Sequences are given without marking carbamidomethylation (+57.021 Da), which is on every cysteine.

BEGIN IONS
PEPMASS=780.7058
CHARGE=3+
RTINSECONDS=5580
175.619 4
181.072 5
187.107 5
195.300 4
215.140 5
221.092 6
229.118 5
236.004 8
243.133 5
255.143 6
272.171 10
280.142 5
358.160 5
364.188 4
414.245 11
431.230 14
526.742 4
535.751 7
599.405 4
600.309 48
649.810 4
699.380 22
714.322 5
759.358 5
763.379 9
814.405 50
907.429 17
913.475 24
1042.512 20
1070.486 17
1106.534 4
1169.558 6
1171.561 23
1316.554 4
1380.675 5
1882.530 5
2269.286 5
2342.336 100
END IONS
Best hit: [Carbamyl]-KHPDADSLYVEEVDVGEAAPR 0.75
Neutral mass: 2339.096 Da
Matched peaks: y2 = 272.171, y4 = 414.245, y6 = 600.309, y7 = 699.380, y8 = 814.405, y9 = 913.475, y10 = 1042.512, y11 = 1171.561, b8 = 907.429, b9 = 1070.486, b9^2 = 535.751, b10 = 1169.558, b11^2 = 649.810, b12^2 = 714.322, y2-17 = 255.143, b9-18^2 = 526.742, VE internal = 229.118, VEE internal = 358.160, SLY internal = 364.188

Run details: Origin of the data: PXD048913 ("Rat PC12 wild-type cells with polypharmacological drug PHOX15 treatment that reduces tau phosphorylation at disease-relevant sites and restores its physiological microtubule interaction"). Organism(s): Rattus norvegicus. Digestion was done with trypsin. Which instrument? Q Exactive.